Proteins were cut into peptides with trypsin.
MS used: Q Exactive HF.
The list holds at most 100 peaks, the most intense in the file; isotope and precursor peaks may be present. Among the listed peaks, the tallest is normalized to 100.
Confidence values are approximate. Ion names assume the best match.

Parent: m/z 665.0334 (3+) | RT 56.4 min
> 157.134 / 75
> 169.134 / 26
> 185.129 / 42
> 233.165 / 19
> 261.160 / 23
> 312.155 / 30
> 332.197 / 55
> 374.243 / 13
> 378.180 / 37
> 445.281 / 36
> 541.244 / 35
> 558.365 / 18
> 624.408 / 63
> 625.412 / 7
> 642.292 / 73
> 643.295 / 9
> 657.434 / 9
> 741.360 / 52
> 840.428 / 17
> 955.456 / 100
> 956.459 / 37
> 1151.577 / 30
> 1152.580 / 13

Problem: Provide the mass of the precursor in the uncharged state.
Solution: Subtract 1.00728 from the m/z and multiply the result by 3: 1992.078 Da.

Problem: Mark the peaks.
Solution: 378.180 is y3; 541.244 is y4; 642.292 is y5; 741.360 is y6; 840.428 is y7; 955.456 is y8; 1151.577 is y10; 185.129 is b2; 332.197 is b3; 445.281 is b4; 558.365 is b5; 657.434 is b6; 157.134 is a2; 233.165 is internal-IF-CO; 261.160 is internal-IF; 312.155 is internal-PVD; 374.243 is internal-IFL; 643.295 is y5 13C; 956.459 is y8 13C; 1152.580 is y10 13C

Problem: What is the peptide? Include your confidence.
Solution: AIFLLVANPVDVVTYC[Carbamidomethyl]AK, probability 0.99

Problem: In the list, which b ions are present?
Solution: b2, b3, b4, b5 and b6.